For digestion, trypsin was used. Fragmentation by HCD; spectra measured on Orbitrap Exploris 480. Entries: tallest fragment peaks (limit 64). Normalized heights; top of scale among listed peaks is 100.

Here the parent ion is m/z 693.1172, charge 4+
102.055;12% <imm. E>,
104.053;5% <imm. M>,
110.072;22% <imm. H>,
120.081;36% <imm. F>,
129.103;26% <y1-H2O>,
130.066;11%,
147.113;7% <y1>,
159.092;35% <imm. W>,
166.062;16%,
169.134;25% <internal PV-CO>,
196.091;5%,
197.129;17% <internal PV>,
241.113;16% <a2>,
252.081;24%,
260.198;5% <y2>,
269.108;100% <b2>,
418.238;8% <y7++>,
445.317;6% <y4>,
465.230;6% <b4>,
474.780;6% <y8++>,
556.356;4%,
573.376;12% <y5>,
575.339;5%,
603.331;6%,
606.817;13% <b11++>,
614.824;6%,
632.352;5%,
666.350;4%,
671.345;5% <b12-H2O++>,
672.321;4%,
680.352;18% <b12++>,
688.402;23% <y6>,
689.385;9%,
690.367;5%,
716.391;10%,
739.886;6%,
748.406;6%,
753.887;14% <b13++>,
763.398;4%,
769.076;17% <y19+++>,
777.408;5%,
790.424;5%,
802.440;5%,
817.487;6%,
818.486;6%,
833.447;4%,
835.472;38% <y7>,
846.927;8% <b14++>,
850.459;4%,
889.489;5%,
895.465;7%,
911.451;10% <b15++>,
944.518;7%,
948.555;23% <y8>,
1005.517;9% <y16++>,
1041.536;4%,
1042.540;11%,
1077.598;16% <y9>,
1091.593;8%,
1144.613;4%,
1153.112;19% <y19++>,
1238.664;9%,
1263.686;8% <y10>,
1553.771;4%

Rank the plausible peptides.
MHPVPVVHSVEFFWELFDQGKIK [high]

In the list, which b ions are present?
b2, b4, b11, b12, b13, b14 and b15.

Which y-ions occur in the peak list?
y1, y2, y4, y5, y6, y7, y8, y9, y10, y16 and y19.

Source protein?
Ferredoxin, 4Fe-4S, putative (DVU_0264, Q72FF0, Nitratidesulfovibrio vulgaris), residues 289 to 311.

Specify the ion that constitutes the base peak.
m/z 269.108 is b2: the first 2 residues (MH), charge 1+.